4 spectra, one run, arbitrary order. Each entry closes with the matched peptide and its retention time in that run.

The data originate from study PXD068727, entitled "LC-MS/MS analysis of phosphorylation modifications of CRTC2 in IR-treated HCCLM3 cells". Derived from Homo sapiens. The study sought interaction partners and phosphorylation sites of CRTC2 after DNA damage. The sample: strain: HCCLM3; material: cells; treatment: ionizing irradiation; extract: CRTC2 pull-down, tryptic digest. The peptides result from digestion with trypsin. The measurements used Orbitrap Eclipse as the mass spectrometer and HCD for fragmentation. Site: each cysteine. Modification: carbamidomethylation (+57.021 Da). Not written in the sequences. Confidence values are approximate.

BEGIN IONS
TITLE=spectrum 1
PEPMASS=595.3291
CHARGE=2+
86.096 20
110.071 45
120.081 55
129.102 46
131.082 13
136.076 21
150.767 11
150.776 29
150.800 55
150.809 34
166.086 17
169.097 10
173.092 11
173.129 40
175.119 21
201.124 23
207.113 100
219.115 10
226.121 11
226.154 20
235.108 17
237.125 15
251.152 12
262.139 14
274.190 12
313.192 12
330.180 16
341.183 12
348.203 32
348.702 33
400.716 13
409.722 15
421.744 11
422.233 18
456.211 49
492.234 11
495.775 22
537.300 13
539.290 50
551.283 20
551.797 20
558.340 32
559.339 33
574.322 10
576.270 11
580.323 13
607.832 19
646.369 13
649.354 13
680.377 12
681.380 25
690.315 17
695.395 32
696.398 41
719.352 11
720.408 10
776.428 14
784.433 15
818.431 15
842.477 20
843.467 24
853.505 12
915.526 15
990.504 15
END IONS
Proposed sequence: ISFFHNAVVR
Assignment confidence: high
Peak annotations: immonium L/I (86.10); immonium H (110.07); immonium F (120.08); a2 (173.13); y1 (175.12); b2 (201.12); y2 (274.19); b3-H2O (330.18); y6^2 (348.20); y7^2 (421.74); y5 (558.34); y6 (695.40); y7 (842.48)
RT (min): 63.6

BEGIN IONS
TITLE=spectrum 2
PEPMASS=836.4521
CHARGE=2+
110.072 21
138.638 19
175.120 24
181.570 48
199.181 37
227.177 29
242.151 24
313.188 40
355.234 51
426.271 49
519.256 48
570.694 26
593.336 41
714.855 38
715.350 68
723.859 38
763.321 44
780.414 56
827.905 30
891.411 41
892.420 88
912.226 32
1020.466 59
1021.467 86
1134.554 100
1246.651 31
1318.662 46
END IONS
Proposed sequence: ILQALLEKEDESQR
Assignment confidence: high
Peak annotations: y1 (175.12); a2 (199.18); b2 (227.18); internal LQA (313.19); b3 (355.23); b4 (426.27); y4 (519.26); y12-NH3^2 (714.86); y6 (763.32); y7 (891.41); y8 (1020.47); y10 (1246.65)
RT (min): 59.8

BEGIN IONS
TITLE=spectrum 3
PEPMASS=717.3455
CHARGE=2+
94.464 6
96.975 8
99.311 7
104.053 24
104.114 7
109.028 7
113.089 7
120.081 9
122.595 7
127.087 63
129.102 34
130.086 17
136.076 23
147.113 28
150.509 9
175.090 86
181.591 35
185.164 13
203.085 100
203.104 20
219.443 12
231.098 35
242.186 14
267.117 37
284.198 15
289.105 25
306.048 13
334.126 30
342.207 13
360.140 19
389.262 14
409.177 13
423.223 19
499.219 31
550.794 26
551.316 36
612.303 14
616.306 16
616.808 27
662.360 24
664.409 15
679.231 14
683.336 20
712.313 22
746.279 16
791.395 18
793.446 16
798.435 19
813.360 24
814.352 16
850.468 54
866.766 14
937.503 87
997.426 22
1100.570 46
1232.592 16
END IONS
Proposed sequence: AMMYSGELKFEK
Assignment confidence: high
Peak annotations: immonium M (104.05); immonium F (120.08); y1-H2O (129.10); y1-NH3 (130.09); immonium Y (136.08); y1 (147.11); a2 (175.09); b2 (203.09); internal LK (242.19); b3 (334.13); y3 (423.22); y4 (551.32); y10^2 (616.31); y5 (664.41); y6 (793.45); y7 (850.47); y8 (937.50); y9 (1100.57)
RT (min): 65.4

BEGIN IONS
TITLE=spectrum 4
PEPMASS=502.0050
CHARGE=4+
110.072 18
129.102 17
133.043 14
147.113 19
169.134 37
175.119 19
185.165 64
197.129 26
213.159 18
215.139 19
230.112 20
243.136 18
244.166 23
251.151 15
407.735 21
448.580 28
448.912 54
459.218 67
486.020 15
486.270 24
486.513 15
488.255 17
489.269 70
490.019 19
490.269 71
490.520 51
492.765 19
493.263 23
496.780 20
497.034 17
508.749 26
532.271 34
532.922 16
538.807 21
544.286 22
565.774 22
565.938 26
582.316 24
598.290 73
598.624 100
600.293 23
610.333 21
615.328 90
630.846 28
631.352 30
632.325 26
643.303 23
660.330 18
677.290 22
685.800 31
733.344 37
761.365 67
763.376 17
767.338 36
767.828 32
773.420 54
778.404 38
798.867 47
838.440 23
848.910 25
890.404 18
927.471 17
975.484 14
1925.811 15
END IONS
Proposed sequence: VLPVMHESHHAQSEYIK
Assignment confidence: high
Peak annotations: immonium H (110.07); y1-H2O (129.10); y1 (147.11); a2 (185.17); b2 (213.16); y8^2 (488.26); y13^3 (532.92); y14^3 (565.94); y15^3 (598.29); y15^3 isotope (598.62); y10^2 (600.29); y12^2 (733.34); y13^2 (798.87); y7 (838.44); y8 (975.48)
RT (min): 33.2